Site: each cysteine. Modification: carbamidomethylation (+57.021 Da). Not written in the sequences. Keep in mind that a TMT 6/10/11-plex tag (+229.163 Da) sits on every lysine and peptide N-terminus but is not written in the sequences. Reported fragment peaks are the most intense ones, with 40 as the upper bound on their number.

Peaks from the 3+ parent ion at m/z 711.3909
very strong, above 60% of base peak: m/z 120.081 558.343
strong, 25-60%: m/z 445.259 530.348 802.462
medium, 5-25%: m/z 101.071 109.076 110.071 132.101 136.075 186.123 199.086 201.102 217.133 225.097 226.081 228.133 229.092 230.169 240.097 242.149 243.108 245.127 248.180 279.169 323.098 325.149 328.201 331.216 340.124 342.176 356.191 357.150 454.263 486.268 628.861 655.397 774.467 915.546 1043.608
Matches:
  TNIPFLQNVLNNQQFL	0.99
Matched intensity: 79%
Bonds covered: 9 of 15
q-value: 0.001
Order not fixed by the main ion series: N8-Q14
Fragment annotation:
101.071,imm. Q
120.081,imm. F
132.101,y1
217.133,int PF-CO
228.133,int NI
229.092,int NN
230.169,cleaved tag
242.149,int LQ
243.108,int QN
245.127,int PF
279.169,y2
331.216,b1
342.176,int QNV
356.191,int LQN
357.150,int NNQ
445.259,b2
486.268,int PFLQ
530.348,a3
558.343,b3
655.397,b4
774.467,a5
802.462,b5
915.546,b6
1043.608,b7

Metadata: This one is from Mus musculus. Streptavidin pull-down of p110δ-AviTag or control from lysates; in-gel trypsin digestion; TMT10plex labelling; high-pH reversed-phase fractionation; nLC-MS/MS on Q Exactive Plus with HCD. Recorded for this sample: material: CD4+ T cell blasts; extract: streptavidin affinity purification; mixed: p110δ-AviTag vs control pull-down, unstimulated vs TCR-stimulated. Digestion of the proteins employed trypsin. Instrument: Q Exactive Plus, HCD.